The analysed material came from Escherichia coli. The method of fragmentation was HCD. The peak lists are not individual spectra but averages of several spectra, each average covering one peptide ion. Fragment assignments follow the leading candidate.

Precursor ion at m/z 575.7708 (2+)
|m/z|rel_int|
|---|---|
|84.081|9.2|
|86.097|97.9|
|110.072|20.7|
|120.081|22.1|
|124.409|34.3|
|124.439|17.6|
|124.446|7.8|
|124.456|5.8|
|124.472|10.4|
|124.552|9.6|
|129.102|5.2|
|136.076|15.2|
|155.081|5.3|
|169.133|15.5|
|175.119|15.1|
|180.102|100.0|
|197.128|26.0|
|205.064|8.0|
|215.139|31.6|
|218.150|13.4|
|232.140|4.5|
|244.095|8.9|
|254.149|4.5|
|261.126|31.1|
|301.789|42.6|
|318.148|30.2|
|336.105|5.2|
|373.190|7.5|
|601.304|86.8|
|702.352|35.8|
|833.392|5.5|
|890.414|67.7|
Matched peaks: 175.119 (y1); 232.140 (y2); 601.304 (y6); 702.352 (y7); 833.392 (y8); 890.414 (y9); 261.126 (b2); 318.148 (b3); 197.128 (b2-CH4SO); 254.149 (b3-CH4SO); 205.064 (internal M(ox)G); 336.105 (internal M(ox)GM); 86.097 (Imm-L/I)
Peptide: LM(ox)GMTPTGNGR (99%)
Modified residues: oxidation on M2
Intensity explained: 52%
Source protein: Metalloprotease TldD (tldD, P0AGG8)
Taxon: Escherichia coli